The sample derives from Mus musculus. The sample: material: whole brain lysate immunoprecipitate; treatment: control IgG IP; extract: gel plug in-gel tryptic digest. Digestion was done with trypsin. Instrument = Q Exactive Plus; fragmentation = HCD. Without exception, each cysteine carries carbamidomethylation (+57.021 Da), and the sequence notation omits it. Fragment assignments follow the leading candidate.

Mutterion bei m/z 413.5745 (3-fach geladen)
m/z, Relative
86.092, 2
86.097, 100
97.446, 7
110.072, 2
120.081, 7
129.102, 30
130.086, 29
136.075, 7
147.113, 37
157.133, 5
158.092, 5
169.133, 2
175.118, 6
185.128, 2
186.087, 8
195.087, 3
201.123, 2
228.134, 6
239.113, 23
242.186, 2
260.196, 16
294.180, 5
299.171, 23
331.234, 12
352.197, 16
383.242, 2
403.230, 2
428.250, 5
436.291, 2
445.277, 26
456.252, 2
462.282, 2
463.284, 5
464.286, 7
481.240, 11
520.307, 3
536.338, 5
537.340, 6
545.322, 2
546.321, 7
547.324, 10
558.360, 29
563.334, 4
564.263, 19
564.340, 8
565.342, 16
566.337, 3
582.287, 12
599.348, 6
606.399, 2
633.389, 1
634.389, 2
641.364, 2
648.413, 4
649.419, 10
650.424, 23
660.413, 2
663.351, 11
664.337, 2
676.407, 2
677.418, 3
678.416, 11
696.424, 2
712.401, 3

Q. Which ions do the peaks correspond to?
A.
147.113	y1
260.196	y2
331.234	y3
445.277	y4
558.360	y5
239.113	b2
352.197	b3
481.240	b4
582.287	b5
129.102	y1-H2O
130.086	y1-NH3
242.186	y2-H2O
428.250	y4-NH3
663.351	b6-H2O
157.133	int. AL-CO
158.092	int. NA-CO
185.128	int. AL
186.087	int. NA
201.123	int. TV
228.134	int. IN
299.171	int. INA
86.097	immonium L/I
110.072	immonium H

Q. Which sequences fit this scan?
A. THIETVINALK (secure)

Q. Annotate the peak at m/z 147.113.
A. The ion observed at m/z 147.113 is y1. It represents the last residue (K), charge 1+.

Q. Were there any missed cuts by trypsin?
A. Missed sites: 0.